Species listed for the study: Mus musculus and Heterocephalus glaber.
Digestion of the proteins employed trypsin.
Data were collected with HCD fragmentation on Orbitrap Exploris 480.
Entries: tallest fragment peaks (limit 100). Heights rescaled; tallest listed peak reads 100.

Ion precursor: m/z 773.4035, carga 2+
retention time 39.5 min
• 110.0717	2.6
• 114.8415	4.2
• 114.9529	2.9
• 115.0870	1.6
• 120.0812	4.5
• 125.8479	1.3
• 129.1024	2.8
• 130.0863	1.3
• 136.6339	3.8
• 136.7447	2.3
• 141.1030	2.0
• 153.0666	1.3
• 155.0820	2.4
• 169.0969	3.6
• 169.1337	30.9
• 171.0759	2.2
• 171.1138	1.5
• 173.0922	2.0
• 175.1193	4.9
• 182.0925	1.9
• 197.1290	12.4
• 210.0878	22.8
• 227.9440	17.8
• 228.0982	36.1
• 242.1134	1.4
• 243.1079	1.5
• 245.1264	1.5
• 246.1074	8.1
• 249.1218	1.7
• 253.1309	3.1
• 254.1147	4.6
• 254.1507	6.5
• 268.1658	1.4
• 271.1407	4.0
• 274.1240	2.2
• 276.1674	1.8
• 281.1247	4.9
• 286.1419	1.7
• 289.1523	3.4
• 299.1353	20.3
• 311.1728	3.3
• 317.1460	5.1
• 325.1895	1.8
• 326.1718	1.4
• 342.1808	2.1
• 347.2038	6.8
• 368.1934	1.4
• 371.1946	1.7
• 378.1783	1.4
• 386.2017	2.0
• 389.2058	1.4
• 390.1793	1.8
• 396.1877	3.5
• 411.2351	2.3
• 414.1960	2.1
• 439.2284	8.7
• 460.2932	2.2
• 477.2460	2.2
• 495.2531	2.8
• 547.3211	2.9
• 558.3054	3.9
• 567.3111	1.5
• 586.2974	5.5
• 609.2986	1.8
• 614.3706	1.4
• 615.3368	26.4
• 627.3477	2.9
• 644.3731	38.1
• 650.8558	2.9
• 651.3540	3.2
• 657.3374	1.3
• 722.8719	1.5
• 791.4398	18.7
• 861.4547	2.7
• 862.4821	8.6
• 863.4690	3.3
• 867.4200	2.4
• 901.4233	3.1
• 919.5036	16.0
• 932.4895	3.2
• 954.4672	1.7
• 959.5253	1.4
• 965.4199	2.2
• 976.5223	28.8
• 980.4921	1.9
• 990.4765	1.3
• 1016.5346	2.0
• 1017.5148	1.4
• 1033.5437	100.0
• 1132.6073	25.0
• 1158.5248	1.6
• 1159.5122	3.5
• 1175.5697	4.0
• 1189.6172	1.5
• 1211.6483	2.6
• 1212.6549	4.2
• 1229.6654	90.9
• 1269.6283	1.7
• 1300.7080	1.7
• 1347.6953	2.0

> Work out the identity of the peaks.
1033.5437 y11, 1229.6654 y13, 644.3731 y6, 228.0982 b3-H2O, 169.1337 PV-CO internal, 976.5223 y10, 615.3368 y13²⁺, 1132.6073 y12, 299.1353 b4-H2O, 791.4398 y7, 919.5036 y9, 197.1290 PV internal, 439.2284 PVGGGA internal, 862.4821 y8, 246.1074 b3, 347.2038 y3, 254.1507 PVG internal, 317.1460 b4, 175.1193 y1, 120.0812 Imm-F, 271.1407 VGGG internal, 169.0969 AP internal, 396.1877 b5-H2O, 289.1523 a4, 311.1728 PVGG internal, 651.3540 y14²⁺ isotope, 650.8558 y14²⁺, 547.3211 y5, 627.3477 y6-NH3, 495.2531 b6-H2O, 1211.6483 y13-H2O, 155.0820 TA-H2O internal, 460.2932 y4, 414.1960 b5, 386.2017 a5, 173.0922 TA internal, 141.1030 AP-CO internal, 609.2986 b8-H2O, 276.1674 y2, 325.1895 APVG internal, 1300.7080 y14, 243.1079 GGGA internal, 245.1264 FP internal, 368.1934 PVGGG internal, 268.1658 APV internal

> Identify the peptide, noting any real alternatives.
GSTAPVGGGAFPSIATR, probability 0.99